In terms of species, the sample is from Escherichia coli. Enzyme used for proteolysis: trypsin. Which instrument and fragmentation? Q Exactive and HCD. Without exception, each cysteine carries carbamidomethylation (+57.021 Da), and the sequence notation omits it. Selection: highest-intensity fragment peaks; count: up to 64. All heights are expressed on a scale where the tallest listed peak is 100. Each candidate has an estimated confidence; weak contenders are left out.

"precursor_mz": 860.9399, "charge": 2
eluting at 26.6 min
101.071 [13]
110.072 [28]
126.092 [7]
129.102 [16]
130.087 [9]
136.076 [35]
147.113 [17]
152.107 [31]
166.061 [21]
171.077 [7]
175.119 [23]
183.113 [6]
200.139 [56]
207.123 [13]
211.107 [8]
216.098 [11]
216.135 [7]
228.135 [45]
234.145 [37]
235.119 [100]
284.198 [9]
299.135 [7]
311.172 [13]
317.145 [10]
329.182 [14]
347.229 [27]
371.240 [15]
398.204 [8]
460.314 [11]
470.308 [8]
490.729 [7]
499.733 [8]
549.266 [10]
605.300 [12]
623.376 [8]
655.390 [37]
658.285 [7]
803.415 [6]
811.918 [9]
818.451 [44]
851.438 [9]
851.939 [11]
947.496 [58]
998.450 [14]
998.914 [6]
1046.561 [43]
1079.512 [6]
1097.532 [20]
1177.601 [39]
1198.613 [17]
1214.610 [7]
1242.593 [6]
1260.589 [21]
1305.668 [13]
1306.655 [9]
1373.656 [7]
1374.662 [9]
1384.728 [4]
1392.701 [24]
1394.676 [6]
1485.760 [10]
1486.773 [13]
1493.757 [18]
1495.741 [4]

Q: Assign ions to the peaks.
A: 175.119 (y(1)); 371.240 (y(2)); 470.308 (y(3)); 655.390 (y(5)); 818.451 (y(6)); 947.496 (y(7)); 1046.561 (y(8)); 1177.601 (y(9)); 1305.668 (y(10)); 1392.701 (y(11)); 1493.757 (y(12)); 228.135 (b(2)); 329.182 (b(3)); 211.107 (b(2)-17); 311.172 (b(3)-18); 398.204 (b(4)-18); 658.285 (b(6)-17); 200.139 (a(2)); 851.939 (p-18(2+)); 216.098 (int. SQ); 299.135 (int. TSQ-18); 317.145 (int. TSQ); 101.071 (Q immonium); 136.076 (Y immonium)

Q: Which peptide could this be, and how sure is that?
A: NLTSQMVEYGQVK[+68.0262]R
Confidence: firm